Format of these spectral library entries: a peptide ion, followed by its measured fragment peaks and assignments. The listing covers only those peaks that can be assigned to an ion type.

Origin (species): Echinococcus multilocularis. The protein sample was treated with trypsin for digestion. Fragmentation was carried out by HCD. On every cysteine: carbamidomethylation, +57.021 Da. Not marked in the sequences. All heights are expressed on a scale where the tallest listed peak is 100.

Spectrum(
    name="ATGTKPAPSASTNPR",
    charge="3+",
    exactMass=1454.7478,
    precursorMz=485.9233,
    peak_list=[(131.0820, 5, "TG-CO internal"), (141.1024, 11, "PA-CO internal"), (145.0972, 84, "a2+"), (155.0818, 12, "b2-H2O+"), (159.0768, 13, "TG internal"), (169.0965, 12, "PA internal"), (173.0921, 57, "b2+"), (175.1190, 13, "y1+"), (189.0882, 5, "ST internal"), (212.1034, 8, "b3-H2O+"), (212.1399, 9, "TK-H2O internal"), (230.1498, 14, "TK internal"), (255.1455, 34, "y2-NH3+"), (272.1707, 27, "y2+"), (287.6490, 7, "y5++"), (297.1918, 14, "KPA internal"), (369.1882, 8, "y3-NH3+"), (384.2240, 6, "GTKP internal"), (386.2141, 23, "y3+"), (397.2135, 6, "b9-H2O++"), (406.2094, 11, "y8-H2O++"), (415.2124, 33, "y8++"), (459.2528, 6, "b5+"), (556.3004, 11, "b6+"), (563.3032, 13, "y11++"), (574.2942, 91, "y5+"), (609.3309, 12, "b7-H2O+"), (627.3443, 32, "b7+"), (642.3417, 7, "y13++"), (645.3339, 47, "y6+"), (714.3562, 13, "y7-H2O+"), (732.3637, 66, "y7+"), (793.4171, 14, "b9-H2O+"), (811.4119, 22, "y8-H2O+"), (829.4158, 46, "y8+"), (900.4648, 12, "y9+"), (979.4972, 28, "y10-H2O+"), (997.5097, 100, "y10+")]
)
How sure: 0.99